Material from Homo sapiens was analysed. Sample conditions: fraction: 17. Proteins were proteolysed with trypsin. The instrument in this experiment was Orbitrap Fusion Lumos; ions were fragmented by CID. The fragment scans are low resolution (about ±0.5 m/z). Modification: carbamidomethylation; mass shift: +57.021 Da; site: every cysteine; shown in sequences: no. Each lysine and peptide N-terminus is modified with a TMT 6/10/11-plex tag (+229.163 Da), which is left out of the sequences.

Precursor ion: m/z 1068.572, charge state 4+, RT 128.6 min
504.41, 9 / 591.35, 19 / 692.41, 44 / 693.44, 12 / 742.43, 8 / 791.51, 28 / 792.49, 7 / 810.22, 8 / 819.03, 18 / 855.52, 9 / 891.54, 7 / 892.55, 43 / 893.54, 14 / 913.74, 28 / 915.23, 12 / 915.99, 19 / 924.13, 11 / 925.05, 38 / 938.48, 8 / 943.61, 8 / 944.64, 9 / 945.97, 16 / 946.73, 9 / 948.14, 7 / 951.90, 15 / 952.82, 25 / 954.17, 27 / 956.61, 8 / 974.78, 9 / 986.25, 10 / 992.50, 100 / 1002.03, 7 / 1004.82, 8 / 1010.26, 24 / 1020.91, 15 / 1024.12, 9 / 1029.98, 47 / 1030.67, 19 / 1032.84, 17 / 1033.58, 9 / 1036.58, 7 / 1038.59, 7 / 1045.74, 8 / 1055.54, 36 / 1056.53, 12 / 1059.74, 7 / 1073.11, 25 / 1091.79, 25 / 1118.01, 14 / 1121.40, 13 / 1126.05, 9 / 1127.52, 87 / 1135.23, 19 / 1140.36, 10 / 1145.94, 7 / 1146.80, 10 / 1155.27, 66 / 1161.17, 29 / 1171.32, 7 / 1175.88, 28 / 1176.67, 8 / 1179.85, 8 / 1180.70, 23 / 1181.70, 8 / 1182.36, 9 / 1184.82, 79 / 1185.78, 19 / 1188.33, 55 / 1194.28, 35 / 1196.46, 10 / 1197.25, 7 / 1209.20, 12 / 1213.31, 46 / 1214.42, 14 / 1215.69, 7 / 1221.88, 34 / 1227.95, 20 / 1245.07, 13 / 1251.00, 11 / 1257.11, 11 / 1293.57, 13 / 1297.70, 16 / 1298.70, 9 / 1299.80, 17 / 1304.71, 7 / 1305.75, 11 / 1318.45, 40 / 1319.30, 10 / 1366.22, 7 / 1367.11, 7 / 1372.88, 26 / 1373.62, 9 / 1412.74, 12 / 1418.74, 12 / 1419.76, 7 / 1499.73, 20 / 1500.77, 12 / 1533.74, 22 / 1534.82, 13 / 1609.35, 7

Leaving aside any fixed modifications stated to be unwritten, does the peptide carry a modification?
No.

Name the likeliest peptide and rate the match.
GASSPLITVFTDDKGAYSVGPLHSDLEYTVTSQK
Confidence in the match: 99%
Also possible: none

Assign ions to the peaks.
mz,ion
504.41,y2
591.35,y3
692.41,y4
791.51,y5
892.55,y6
1297.70,y9
1412.74,y10
1499.73,y11
819.03,y12²⁺
924.13,y14²⁺
1002.03,y16²⁺
1045.74,y17²⁺
742.43,b6
855.52,b7
956.61,b8
1418.74,b12
1533.74,b13
974.78,b15²⁺
1010.26,b16²⁺
1091.79,b17²⁺
1135.23,b18²⁺
1184.82,b19²⁺
1213.31,b20²⁺
1318.45,b22²⁺
925.05,b23³⁺
992.50,b25³⁺
1029.98,b26³⁺
1194.28,b30³⁺
1036.58,y17-H2O²⁺
938.48,b8-H2O
1055.54,y7 or b9
1073.11,y25³⁺ or b27³⁺
1127.52,y18²⁺ or b28³⁺
693.44,y4 M+1
792.49,y5 M+1
893.54,y6 M+1
1298.70,y9 M+1
1419.76,b12 M+1
1500.77,y11 M+1
1534.82,b13 M+1

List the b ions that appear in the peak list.
b6, b7, b8, b12, b13, b15, b16, b17, b18, b19, b20, b22, b23, b25, b26 and b30.

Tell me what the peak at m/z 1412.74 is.
The peak at m/z 1412.74 is the ion y10, which here means the last 10 residues (DLEYTVTSQK), charge 1+.

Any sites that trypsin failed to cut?
1 left uncut: after K14.